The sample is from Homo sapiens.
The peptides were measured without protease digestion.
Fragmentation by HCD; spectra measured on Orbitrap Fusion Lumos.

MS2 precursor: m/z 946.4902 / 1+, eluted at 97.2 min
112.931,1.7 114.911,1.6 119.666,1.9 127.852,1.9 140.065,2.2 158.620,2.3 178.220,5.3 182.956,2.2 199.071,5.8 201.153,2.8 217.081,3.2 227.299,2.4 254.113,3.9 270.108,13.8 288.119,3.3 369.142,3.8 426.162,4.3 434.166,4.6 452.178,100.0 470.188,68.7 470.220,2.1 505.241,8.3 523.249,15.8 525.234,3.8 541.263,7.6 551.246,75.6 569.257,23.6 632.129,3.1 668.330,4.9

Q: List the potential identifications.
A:
1. [-17.0265]-QAADTVVIF - 99%

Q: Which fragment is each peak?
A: 254.113 -> b3 | 369.142 -> b4 | 470.188 -> b5 | 569.257 -> b6 | 668.330 -> b7 | 452.178 -> b5-H2O | 551.246 -> b6-H2O | 541.263 -> a6 | 199.071 -> int. DT-H2O | 217.081 -> int. DT | 270.108 -> int. ADT-H2O | 288.119 -> int. ADT

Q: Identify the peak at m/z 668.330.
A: The m/z 668.330 peak is b7, meaning the first 7 residues (QAADTVV), charge 1+.

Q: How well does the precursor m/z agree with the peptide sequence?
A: The m/z should be 946.4880 in theory, so the error is +2.3 ppm.

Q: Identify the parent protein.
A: SWI/SNF-related matrix-associated actin-dependent regulator of chromatin subfamily A member 2 (SMARCA2, P51531), residues 1136 to 1144.